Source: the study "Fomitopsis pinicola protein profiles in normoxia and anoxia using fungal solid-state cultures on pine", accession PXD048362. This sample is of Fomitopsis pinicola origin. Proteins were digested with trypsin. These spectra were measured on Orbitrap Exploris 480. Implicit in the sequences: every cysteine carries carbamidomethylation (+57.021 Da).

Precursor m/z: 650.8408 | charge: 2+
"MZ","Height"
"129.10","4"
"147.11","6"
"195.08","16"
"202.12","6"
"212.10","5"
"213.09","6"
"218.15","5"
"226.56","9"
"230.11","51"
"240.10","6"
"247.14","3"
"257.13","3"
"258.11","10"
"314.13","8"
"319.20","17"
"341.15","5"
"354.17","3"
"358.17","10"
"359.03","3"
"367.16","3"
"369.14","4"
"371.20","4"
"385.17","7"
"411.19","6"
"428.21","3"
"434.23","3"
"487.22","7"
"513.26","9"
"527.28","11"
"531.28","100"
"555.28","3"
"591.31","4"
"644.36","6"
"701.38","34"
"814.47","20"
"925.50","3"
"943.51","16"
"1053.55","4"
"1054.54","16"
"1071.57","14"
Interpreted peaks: 147.11 y1 +K, 218.15 y2 +A, 319.20 y3 +T, 434.23 y4 +D, 531.28 y5 +P, 644.36 y6 +I, 701.38 y7 +G, 814.47 y8 +L, 943.51 y9 +E, 1071.57 y10 +Q, 230.11 b2 +TQ, 358.17 b3 +Q, 487.22 b4 +E, 129.10 y1-18, 513.26 y5-18, 925.50 y9-18, 1053.55 y10-18, 1054.54 y10-17, 527.28 y10-18^2, 591.31 y11-18^2, 212.10 b2-18, 213.09 b2-17, 341.15 b3-17, 202.12 a2, 240.10 internal-QE-18, 257.13 internal-QQ, 258.11 internal-QE, 314.13 internal-PDT, 371.20 internal-QEL, 385.17 internal-PDTA, 428.21 internal-QELG
Interpretation: TQQELGIPDTAK, 99%
Elemental formula: C55H93N15O21; Monoisotopic mass: 1299.6670 Da; Error: +0.0 ppm; Share of listed intensity explained: 89%; Protein: fumarate reductase (NADH) (FOMPIDRAFT_1025451, S8FCR1); Residues: 54-65; Residues the ladder does not order: T1-Q2